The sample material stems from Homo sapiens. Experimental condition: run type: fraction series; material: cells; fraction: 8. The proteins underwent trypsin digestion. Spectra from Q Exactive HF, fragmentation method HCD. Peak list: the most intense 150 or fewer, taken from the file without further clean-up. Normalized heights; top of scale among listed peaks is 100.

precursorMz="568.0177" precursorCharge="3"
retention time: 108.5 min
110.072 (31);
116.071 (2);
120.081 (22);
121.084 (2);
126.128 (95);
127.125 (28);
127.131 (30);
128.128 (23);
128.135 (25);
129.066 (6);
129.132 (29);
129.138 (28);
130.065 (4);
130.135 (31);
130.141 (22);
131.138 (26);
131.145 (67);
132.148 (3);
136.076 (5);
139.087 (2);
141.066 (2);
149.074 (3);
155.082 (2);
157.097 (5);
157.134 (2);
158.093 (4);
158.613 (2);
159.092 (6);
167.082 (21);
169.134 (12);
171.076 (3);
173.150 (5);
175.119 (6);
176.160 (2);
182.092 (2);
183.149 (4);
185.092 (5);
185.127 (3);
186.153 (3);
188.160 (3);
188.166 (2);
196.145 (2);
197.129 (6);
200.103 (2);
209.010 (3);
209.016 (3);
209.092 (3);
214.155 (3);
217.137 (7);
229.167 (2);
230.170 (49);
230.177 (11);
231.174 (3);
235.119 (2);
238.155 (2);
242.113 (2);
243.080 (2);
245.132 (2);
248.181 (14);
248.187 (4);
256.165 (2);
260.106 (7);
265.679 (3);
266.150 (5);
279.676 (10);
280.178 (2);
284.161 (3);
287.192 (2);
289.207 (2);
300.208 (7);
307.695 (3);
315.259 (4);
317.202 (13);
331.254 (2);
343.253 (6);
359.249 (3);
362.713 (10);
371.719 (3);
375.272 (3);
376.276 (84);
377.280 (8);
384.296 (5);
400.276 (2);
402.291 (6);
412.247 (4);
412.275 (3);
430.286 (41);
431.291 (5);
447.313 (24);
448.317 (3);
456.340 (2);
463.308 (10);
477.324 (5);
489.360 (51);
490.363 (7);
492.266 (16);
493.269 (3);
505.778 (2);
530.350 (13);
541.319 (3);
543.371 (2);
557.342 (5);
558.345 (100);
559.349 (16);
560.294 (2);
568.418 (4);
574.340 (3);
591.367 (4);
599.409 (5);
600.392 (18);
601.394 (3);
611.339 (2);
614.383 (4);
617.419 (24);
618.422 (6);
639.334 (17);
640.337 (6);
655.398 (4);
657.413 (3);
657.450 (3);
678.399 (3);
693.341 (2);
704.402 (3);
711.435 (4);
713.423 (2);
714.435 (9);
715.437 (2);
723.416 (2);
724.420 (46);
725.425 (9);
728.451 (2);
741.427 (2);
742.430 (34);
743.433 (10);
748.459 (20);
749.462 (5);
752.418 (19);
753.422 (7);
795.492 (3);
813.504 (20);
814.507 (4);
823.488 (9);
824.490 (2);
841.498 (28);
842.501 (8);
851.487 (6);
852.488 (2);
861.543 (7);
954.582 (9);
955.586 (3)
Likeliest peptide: [+229.1629]-SLQPSVLMQLK[+229.1629]
Assignment confidence: confident, 99%
Modifications: a TMT 6/10/11-plex tag on the N-terminus and a TMT 6/10/11-plex tag on K11
Molecular formula: C71[13C]8H138N16[15N]2O20S
Precursor mass error: +2.8 ppm
Bonds covered: 10 of 10
Protein's organism: Homo sapiens
Observed mass: 1701.031 Da
Annotated peaks: 376.276 = y1, 489.360 = y2, 617.419 = y3, 748.459 = y4, 861.543 = y5, 317.202 = b1, 430.286 = b2, 558.345 = b3, 655.398 = b4, 742.430 = b5, 841.498 = b6, 954.582 = b7, 359.249 = y1-NH3, 599.409 = y3-H2O, 600.392 = y3-NH3, 412.275 = b2-H2O, 541.319 = b3-NH3, 724.420 = b5-H2O, 823.488 = b6-H2O, 289.207 = a1, 402.291 = a2, 530.350 = a3, 714.435 = a5, 813.504 = a6, 157.097 = PS-CO internal, 167.082 = PS-H2O internal, 185.092 = PS internal, 217.137 = LM-CO internal, 245.132 = LM internal, 260.106 = MQ internal, 266.150 = PSV-H2O internal, 284.161 = PSV internal, 230.170 = cleaved tag, 126.128 = reporter, 127.125 = reporter, 127.131 = reporter, 128.128 = reporter, 128.135 = reporter, 129.132 = reporter, 129.138 = reporter, 130.135 = reporter, 130.141 = reporter, 131.138 = reporter, 131.145 = reporter, 132.148 = reporter isotope, 231.174 = cleaved tag isotope, 377.280 = y1 isotope, 431.291 = b2 isotope, 490.363 = y2 isotope, 559.349 = b3 isotope, 601.394 = y3-NH3 isotope, 618.422 = y3 isotope, 715.437 = a5 isotope, 725.425 = b5-H2O isotope, 743.433 = b5 isotope, 749.462 = y4 isotope, 814.507 = a6 isotope, 824.490 = b6-H2O isotope, 842.501 = b6 isotope, 955.586 = b7 isotope